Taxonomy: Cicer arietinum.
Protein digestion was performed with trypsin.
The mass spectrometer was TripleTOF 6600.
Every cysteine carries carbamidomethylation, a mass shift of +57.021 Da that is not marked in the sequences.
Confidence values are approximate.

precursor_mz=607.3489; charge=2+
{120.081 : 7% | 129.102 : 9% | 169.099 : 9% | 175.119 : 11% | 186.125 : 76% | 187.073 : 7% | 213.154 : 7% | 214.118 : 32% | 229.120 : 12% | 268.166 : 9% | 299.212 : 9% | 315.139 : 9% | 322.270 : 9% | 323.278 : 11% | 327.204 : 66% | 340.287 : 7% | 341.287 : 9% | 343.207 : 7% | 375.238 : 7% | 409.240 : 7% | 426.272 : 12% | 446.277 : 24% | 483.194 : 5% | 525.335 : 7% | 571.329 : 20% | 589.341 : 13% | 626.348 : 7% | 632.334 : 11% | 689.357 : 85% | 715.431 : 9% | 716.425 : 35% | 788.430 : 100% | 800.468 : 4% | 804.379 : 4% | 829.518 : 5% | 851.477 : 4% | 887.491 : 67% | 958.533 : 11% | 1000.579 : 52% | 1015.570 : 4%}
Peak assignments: {"y1": 175.119, "a2": 186.125, "internal AD": 187.073, "b2": 214.118, "a3": 299.212, "b3": 327.204, "y3": 375.238, "b4-NH3": 409.240, "b4": 426.272, "y4": 446.277, "b5": 525.335, "y6": 632.334, "y7": 689.357, "y8": 788.430, "y9": 887.491, "y10": 1000.579}
Possible peptides:
1) NVLVVGADALSR 99%
Modified residues: none | Molecular formula: C52H92N16O17 | Calculated monoisotopic mass: 1212.6826 Da | Mass error: +0.5 ppm | Intensity explained: 72% | Taxon: Cicer arietinum | Precursor neutral mass: 1212.683 Da | Order not fixed by the main ion series: N1-V2, A7-D8, L10-S11